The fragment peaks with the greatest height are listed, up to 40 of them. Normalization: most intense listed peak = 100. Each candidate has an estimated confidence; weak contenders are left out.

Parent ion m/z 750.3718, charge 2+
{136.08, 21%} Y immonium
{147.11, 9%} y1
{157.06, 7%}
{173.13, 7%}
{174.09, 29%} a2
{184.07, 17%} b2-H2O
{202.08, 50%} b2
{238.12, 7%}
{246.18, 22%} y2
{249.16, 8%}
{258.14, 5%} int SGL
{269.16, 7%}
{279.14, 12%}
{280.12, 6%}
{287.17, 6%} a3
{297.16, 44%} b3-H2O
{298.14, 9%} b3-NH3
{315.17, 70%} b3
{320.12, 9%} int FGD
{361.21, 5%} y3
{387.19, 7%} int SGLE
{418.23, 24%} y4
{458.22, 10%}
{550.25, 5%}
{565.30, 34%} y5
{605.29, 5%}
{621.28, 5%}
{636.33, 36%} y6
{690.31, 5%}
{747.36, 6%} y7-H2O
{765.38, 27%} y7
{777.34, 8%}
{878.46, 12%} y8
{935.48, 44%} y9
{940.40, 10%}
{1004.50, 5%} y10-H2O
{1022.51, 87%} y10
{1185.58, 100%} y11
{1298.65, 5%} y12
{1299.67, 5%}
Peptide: NSIYSGLEAFGDVK, probability 99%
Modifications: none; Error: -0.9 ppm; Intensity explained: 86%; Bond coverage: 12 of 13; Observed mass: 1498.729 Da; Order not fixed by the main ion series: N1-S2

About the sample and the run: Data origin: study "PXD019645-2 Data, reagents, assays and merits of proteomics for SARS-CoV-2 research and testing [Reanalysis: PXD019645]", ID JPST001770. The peptides result from digestion with trypsin. These spectra were measured on Orbitrap Fusion Lumos.